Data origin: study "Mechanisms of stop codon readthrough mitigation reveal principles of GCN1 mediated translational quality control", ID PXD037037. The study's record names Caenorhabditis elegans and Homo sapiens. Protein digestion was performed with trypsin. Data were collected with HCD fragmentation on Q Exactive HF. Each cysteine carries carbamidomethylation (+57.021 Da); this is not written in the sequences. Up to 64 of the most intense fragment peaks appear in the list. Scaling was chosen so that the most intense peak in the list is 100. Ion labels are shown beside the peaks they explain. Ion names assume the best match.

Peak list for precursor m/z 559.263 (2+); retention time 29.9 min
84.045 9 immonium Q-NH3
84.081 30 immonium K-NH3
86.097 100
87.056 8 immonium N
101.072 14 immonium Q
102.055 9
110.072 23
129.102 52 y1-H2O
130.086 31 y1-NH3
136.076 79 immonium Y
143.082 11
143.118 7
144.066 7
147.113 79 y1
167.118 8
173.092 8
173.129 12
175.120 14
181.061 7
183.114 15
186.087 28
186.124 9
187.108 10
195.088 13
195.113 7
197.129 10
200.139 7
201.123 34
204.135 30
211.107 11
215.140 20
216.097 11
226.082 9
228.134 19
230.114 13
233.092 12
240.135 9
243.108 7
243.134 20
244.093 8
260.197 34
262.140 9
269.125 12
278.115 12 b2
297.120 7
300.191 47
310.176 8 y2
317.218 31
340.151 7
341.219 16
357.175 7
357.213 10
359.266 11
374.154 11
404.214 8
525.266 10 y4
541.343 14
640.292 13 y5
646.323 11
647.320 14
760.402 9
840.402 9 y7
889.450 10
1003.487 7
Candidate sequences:
#1 YNTVDSQYK | 98%
Modifications: none | Elemental formula: C49H72N12O18 | Bond coverage: 5 of 8 | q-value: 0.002 | Measured neutral mass: 1116.511 Da